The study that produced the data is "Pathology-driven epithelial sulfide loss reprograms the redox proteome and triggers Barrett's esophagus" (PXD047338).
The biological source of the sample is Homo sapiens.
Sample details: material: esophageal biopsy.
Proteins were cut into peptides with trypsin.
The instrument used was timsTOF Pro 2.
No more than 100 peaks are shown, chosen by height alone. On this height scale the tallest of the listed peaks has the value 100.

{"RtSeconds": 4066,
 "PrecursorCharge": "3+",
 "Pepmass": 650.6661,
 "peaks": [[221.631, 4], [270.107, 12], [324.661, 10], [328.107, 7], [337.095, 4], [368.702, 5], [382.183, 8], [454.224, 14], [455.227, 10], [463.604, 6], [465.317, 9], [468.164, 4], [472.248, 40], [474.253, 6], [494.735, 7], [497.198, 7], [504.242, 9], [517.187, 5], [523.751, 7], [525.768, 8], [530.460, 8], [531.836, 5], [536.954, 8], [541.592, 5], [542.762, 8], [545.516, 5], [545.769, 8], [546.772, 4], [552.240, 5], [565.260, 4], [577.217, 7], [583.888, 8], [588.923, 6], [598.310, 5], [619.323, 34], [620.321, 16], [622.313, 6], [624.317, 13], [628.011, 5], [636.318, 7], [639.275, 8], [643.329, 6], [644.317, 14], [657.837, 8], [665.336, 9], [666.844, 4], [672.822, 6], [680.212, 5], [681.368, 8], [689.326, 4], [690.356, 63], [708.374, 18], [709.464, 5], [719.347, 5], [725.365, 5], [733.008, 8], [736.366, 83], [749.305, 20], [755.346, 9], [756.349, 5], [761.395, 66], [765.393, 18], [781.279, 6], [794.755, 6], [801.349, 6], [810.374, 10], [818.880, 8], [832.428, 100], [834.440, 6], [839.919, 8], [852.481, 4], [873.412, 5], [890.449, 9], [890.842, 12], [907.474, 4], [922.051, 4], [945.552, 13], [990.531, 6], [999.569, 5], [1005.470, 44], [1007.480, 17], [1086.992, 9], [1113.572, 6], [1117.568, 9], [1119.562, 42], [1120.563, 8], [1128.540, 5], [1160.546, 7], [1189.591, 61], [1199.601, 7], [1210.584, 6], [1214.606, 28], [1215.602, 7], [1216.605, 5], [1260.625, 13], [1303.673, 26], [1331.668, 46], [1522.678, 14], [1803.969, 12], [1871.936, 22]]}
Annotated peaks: 472.248 is y4, 619.323 is y5, 690.356 is y6, 761.395 is y7, 832.428 is y8, 1117.568 is y11, 1214.606 is y12, 643.329 is y13²⁺, 665.336 is b6, 736.366 is b7, 890.449 is b9, 1005.470 is b10, 1189.591 is b12, 1260.625 is b13, 1331.668 is b14, 324.661 is b6-NH3²⁺, 719.347 is b7-NH3, 873.412 is b9-NH3, 494.735 is b10-NH3²⁺, 622.313 is b13-NH3²⁺, 708.374 is a7, 1303.673 is a14, 270.107 is PGD internal, 552.240 is PNAPGD internal, 620.321 is y5 isotope, 1215.602 is y12 isotope, 1216.605 is y12 2nd isotope
Best match: REPAPNAPGDIAAAFPAER
Reliability: 99%
PTMs: none
Chemical formula: C85H132N26O27
Calculated monoisotopic mass: 1948.9755 Da
Mass error: +0.5 ppm
Intensity explained: 55%
Cleavages seen: 10 of 18
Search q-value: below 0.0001
From protein: Transforming acidic coiled-coil-containing protein 2 (TACC2, O95359)
Precursor neutral mass: 1948.976 Da
Order not fixed by the main ion series: R1-N6, P16-R19